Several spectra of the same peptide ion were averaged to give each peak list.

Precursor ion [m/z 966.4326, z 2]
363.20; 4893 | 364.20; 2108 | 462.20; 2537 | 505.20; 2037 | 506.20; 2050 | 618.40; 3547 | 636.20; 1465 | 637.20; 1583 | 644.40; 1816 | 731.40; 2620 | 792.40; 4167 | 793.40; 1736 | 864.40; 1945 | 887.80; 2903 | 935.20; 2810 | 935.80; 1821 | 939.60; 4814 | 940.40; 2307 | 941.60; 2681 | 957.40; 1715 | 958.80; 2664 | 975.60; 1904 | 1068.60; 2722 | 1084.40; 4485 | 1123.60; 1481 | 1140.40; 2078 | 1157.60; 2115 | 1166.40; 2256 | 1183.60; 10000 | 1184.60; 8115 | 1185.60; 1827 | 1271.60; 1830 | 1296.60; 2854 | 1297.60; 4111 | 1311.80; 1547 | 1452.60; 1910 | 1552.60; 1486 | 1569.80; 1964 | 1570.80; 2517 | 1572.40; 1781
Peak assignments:
* 363.20 = y3
* 462.20 = y4
* 792.40 = y7
* 939.60 = y8
* 1068.60 = y9
* 1183.60 = y10
* 1296.60 = y11
* 636.20 = b5
* 864.40 = b7
* 1140.40 = b9
* 1271.60 = b10
* 1569.80 = b13
* 644.40 = y6-NH3
* 505.20 = b4-H2O
* 618.40 = b5-H2O
* 731.40 = b6-H2O
* 1452.60 = b12-H2O
* 1552.60 = b13-NH3
* 957.40 = precursor-H2O^2+
* 793.40 = y7 M+1
* 940.40 = y8 M+1
* 1184.60 = y10 M+1
Best match: EYDDLIDEFMQAVTDK
Match probability: 99%
Also possible: nothing close
Chemical formula: C84H126N18O32S
Matched intensity: 62%
Residues whose order the peaks leave open: E1-L5, Q11-A12, T14-K16

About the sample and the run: The sample was obtained from Danio rerio. The data were collected using CID fragmentation. Expect fragment mass errors of up to 0.5 m/z.